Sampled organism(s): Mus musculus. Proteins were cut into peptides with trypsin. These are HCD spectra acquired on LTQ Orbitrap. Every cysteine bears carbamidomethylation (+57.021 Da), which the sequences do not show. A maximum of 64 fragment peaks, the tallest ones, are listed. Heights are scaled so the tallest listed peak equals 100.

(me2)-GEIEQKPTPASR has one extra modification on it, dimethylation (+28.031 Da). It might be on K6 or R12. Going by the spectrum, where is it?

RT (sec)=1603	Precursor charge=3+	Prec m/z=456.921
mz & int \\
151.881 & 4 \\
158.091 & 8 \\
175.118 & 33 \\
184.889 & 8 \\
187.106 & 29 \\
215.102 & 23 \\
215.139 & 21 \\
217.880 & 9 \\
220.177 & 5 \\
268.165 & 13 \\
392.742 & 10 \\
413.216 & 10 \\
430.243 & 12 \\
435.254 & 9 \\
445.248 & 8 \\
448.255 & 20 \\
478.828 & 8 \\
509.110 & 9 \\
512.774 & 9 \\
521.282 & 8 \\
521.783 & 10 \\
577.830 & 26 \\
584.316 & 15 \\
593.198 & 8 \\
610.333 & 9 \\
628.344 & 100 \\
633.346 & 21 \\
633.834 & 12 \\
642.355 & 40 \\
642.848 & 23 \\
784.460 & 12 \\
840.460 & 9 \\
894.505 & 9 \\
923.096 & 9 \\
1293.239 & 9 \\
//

Localized to K6: (me2)-GEIEQK(me2)PTPASR. Ion evidence (y1 at 175.118, y4 at 430.243 and y6 at 628.344) fits K6, not R12.

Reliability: 90%
Explained peaks: 158.09 [y1-NH3], 175.12 [y1], 187.11 [a2], 215.10 [b2], 392.74 [y7++], 413.22 [y4-NH3], 430.24 [y4], 448.26 [y8-NH3++], 512.77 [y9-NH3++], 521.28 [y9++], 521.78 [y9++ 13C], 577.83 [y10++], 610.33 [y6-H2O], 628.34 [y6], 633.35 [y11-H2O++], 633.83 [y11-NH3++], 642.36 [y11++], 784.46 [y7], 894.51 [y8-H2O]